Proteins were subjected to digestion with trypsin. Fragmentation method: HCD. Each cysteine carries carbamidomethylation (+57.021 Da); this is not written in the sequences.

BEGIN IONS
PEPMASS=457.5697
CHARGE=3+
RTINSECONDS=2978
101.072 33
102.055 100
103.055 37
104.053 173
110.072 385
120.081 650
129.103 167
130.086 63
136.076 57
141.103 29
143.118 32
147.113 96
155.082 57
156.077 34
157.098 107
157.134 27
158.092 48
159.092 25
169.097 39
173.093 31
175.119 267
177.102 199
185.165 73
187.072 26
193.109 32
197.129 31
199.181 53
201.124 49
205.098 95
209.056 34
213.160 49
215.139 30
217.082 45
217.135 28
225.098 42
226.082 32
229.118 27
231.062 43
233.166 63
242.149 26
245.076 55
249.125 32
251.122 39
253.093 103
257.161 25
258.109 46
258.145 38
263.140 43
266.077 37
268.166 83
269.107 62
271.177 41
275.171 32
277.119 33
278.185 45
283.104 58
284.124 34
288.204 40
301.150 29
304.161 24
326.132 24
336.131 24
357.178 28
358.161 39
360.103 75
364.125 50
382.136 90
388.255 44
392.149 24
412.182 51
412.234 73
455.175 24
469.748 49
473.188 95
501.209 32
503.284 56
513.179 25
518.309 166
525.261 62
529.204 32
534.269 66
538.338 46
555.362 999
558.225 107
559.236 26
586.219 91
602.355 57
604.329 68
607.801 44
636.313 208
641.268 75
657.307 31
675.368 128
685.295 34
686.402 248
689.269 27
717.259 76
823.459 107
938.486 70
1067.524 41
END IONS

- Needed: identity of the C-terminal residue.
  Residue: arginine (R).

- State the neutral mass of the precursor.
  A neutral mass of 1369.687 Da follows from (m/z − 1.00728) × 3.

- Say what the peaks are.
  {"175.119": "y1", "288.204": "y2", "555.362": "y5", "278.185": "y5++", "686.402": "y6", "823.459": "y7", "412.234": "y7++", "938.486": "y8", "469.748": "y8++", "1067.524": "y9", "534.269": "y9++", "607.801": "y10++", "636.313": "y11++", "157.098": "b2", "685.295": "b6", "158.092": "y1-NH3", "271.177": "y2-NH3", "538.338": "y5-NH3", "525.261": "y9-H2O++", "129.103": "a2", "155.082": "internal PG", "177.102": "internal GF-CO", "205.098": "internal GF", "217.082": "internal ED-CO", "225.098": "internal DH-CO", "245.076": "internal ED", "249.125": "internal FE-CO", "253.093": "internal DH", "268.166": "internal PGL", "269.107": "internal HM", "277.119": "internal FE", "364.125": "internal EDH-H2O", "382.136": "internal EDH", "513.179": "internal EDHM", "529.204": "internal FEDH", "102.055": "immonium E", "104.053": "immonium M", "110.072": "immonium H", "120.081": "immonium F"}

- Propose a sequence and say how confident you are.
  - VGFEDHMPGLLR (confidence 99%)

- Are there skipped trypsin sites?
  Count: 0.

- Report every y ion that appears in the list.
  y1, y2, y5, y6, y7, y8, y9, y10 and y11.

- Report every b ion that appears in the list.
  b2 and b6.